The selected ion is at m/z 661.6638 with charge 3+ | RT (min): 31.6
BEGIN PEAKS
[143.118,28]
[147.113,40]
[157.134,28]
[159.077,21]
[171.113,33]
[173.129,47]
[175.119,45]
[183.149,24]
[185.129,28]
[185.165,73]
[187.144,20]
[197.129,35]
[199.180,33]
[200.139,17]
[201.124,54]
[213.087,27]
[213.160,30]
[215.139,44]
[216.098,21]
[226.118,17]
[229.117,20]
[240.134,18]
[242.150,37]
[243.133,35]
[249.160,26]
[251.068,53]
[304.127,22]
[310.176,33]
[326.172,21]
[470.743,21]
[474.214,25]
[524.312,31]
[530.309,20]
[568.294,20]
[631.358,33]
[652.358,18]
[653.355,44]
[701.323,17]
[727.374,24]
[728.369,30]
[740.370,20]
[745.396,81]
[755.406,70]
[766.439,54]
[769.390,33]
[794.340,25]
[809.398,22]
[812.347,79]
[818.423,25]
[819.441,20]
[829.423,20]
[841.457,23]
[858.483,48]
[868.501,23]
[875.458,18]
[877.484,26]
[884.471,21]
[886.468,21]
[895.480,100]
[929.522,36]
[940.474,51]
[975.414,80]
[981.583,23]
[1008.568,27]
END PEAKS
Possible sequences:
1. VGSTHDSQYIEIETLYK (confidence 99%)
Elemental formula: C88H135N21O31
Theoretical neutral mass: 1981.9633 Da
Cleavages seen: 8 of 16
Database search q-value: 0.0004
Protein: Uncharacterized protein (pdam_00001018, A0A3M6T619)
Neutral mass: 1981.970 Da
Ion assignments: 147.113: y1, 310.176: y2, 524.312: y4, 653.355: y5, 766.439: y6, 895.480: y7, 1008.568: y8, 812.347: b8, 975.414: b9, 877.484: y7-H2O, 226.118: b3-H2O, 794.340: b8-H2O

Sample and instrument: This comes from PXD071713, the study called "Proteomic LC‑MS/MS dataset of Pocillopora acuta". organism=Pocillopora acuta. The sample: material: whole larvae (pool of 10); time: planula larva. Protein digestion was performed with trypsin. The peptide ions were fragmented by HCD; the mass spectrometer was Q Exactive HF.